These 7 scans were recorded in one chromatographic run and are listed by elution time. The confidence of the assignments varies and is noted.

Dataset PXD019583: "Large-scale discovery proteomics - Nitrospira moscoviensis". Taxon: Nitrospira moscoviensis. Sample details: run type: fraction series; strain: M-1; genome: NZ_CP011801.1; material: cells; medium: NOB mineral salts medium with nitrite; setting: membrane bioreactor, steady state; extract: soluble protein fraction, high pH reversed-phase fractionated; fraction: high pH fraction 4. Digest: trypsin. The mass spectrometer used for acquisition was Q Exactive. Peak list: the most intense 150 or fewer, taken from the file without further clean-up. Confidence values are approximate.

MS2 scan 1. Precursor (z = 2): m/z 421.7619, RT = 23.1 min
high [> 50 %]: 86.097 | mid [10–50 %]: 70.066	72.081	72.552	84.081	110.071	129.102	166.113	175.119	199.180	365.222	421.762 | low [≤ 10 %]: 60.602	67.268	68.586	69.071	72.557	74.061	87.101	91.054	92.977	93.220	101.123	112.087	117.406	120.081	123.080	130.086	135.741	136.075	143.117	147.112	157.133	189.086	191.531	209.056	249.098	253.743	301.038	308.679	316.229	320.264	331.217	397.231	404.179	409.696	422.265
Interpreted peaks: none
Top candidate: unassigned

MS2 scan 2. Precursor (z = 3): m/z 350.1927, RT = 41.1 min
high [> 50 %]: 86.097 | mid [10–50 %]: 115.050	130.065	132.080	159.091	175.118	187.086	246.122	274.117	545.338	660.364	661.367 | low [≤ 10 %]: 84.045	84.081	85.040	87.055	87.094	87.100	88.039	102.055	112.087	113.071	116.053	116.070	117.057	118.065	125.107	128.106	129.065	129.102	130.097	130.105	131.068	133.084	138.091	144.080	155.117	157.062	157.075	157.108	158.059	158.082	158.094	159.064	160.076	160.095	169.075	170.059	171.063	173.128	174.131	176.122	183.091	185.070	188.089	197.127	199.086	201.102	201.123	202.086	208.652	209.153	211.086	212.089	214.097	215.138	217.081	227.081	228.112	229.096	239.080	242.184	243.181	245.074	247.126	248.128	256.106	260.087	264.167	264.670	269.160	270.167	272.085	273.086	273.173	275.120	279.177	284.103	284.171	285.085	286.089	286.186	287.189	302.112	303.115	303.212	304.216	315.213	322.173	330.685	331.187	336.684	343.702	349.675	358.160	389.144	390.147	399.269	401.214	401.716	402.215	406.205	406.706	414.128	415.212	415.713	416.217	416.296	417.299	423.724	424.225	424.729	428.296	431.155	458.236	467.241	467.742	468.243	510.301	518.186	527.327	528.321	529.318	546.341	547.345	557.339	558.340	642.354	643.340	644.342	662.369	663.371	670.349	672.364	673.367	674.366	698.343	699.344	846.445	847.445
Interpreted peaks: none
Top candidate: no peptide assigned

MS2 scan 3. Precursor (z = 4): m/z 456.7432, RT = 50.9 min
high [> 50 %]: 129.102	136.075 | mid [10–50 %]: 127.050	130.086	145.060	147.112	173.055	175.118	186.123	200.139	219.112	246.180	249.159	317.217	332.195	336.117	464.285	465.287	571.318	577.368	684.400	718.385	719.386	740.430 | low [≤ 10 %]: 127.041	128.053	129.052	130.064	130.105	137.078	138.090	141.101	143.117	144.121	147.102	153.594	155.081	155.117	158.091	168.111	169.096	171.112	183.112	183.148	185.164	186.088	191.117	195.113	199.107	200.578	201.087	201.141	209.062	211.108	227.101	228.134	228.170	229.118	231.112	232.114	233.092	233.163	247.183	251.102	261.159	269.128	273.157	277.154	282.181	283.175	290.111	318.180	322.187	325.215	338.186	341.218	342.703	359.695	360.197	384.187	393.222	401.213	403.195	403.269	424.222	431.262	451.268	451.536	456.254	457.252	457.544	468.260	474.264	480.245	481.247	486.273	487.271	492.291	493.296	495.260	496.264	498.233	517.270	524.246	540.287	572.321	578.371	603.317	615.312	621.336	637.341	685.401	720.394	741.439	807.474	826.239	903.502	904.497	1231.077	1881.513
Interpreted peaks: none
Top candidate: no peptide assigned
Several fragments fit a peptide of similar m/z: EFKVEANVGKPEVAFR (4+), giving y1+ 175.12, y2+ 322.19, y3+ 393.22, y4+ 492.29, y5+ 621.34, y6+ 718.39, y8+ 903.50

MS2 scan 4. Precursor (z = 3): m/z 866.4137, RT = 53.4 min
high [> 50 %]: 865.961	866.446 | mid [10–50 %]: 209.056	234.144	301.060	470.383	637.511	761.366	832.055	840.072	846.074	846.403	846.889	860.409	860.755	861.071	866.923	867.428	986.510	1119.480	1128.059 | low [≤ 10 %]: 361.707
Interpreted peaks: none
Top candidate: none found

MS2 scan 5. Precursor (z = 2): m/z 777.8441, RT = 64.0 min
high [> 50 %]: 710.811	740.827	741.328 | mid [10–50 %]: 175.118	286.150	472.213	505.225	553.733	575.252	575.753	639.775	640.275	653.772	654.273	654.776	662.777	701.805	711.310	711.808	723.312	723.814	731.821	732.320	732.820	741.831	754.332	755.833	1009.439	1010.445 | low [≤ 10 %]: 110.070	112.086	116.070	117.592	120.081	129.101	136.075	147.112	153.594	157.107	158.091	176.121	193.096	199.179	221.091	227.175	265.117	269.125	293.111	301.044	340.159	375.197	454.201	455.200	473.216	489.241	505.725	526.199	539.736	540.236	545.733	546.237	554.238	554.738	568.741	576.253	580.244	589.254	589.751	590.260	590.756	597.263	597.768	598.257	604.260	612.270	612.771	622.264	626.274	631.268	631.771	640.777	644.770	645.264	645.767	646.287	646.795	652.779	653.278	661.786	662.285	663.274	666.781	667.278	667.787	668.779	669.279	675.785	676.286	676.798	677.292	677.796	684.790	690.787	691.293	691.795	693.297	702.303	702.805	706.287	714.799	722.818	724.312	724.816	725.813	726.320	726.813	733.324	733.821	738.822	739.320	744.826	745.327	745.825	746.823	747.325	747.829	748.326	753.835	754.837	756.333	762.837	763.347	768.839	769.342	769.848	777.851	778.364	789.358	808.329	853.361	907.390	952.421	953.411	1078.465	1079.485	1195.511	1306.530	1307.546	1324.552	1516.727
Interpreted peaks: none
Top candidate: unassigned

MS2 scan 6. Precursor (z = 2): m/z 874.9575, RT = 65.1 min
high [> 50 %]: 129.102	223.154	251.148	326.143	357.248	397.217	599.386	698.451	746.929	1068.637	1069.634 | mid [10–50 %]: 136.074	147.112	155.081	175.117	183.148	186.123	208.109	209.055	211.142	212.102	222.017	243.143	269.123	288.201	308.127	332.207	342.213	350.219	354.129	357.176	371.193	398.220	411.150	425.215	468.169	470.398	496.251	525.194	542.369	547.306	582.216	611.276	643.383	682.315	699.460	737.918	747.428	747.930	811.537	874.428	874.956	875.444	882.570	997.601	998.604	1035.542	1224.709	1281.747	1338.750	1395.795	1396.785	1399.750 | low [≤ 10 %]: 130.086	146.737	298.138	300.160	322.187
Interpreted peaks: none
Top candidate: no reliable match

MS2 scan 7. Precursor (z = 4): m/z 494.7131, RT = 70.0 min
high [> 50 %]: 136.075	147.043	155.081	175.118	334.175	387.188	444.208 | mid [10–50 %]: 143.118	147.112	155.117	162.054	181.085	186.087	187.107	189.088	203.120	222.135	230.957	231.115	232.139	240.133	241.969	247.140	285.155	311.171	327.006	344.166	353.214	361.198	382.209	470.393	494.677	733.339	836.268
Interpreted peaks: none
Top candidate: no confident match